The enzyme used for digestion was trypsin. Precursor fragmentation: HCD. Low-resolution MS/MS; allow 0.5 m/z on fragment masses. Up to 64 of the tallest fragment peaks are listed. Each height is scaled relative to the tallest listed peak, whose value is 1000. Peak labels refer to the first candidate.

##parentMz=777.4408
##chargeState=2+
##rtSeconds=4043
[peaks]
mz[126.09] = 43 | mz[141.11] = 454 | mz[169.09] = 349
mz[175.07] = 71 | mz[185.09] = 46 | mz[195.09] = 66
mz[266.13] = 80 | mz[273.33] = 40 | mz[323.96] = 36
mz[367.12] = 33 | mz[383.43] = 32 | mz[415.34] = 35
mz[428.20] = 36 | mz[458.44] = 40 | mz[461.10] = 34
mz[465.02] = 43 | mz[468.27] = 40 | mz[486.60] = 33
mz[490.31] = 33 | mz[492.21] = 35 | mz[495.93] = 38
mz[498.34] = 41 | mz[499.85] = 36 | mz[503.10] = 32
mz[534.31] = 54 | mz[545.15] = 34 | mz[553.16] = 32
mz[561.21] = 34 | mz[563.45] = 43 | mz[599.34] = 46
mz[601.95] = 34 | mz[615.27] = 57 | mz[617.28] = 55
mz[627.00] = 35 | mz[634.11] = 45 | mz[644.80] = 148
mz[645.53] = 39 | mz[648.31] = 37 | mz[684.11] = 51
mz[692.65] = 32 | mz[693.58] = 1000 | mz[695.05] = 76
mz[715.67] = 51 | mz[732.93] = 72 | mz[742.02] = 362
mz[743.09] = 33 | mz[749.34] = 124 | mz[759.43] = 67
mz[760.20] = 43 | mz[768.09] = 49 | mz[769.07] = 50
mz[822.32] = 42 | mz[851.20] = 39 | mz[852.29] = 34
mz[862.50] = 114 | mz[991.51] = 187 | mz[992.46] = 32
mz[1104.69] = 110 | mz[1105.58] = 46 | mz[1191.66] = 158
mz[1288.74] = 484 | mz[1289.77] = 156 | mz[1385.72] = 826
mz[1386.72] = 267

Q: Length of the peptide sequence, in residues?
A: It contains 14 residues.

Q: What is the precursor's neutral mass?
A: Mass (neutral) 1552.867 Da, computed as (m/z − 1.00728) × 2.

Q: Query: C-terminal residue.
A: R (arginine).

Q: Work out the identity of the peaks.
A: 175.07 (y1 +R), 534.31 (y4 +FLV), 648.31 (y5 +N), 749.34 (y6 +T), 862.50 (y7 +L), 991.51 (y8 +E), 1104.69 (y9 +I), 1191.66 (y10 +S), 1288.74 (y11 +P), 644.80 (y11++), 1385.72 (y12 +P), 693.58 (y12++), 742.02 (y13++ +P), 169.09 (b2 +AP), 266.13 (b3 +P), 141.11 (a2), 992.46 (y8 isotope), 1105.58 (y9 isotope), 1289.77 (y11 isotope), 1386.72 (y12 isotope)

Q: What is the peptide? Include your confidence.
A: APPPSIELTNFLVR
Confidence: 0.99

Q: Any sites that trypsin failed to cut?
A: Count: 0.

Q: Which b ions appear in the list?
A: b2 and b3.